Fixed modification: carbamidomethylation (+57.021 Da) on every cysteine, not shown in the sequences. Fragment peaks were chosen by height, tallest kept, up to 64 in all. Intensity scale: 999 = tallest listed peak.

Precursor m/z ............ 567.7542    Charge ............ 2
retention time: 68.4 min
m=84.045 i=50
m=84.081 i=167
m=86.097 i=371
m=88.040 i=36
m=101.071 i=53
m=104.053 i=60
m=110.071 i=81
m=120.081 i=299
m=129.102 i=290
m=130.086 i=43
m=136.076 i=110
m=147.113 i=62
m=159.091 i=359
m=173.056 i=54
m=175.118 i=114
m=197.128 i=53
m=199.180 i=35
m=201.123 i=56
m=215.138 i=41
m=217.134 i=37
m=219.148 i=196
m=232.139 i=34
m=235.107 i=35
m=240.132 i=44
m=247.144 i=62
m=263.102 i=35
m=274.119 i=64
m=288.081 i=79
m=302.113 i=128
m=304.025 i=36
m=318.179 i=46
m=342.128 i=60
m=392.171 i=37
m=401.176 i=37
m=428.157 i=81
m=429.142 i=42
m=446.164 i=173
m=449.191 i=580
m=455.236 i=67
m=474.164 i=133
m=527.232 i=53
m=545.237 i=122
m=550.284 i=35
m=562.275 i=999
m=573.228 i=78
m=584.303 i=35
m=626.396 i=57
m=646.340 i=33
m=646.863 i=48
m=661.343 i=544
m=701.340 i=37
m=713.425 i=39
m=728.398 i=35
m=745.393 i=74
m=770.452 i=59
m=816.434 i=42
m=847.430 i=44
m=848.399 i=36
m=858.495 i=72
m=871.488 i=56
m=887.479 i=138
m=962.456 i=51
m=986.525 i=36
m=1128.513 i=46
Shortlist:
#1 GDDWVIGCGR (0.99)
Mods: only the fixed ones; Chemical formula: C47H71N15O16S; Error: +1.3 ppm; Intensity explained: 56%; Stretches of unproven order: G1-D2
Peaks accounted for:
- y1, 175.118
- y2, 232.139
- y3, 392.171
- y4, 449.191
- y5, 562.275
- y6, 661.343
- y7, 847.430
- y8, 962.456
- b2, 173.056
- b3, 288.081
- b4, 474.164
- b5, 573.228
- a4, 446.164
- a5, 545.237
- internal-DW-CO, 274.119
- internal-DW, 302.113
- Imm-L/I, 86.097
- Imm-D, 88.040
- Imm-W, 159.091

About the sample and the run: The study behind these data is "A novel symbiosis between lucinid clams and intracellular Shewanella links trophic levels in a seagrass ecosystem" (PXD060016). Proteins were digested with trypsin. Spectra from Q Exactive HF, fragmentation method HCD.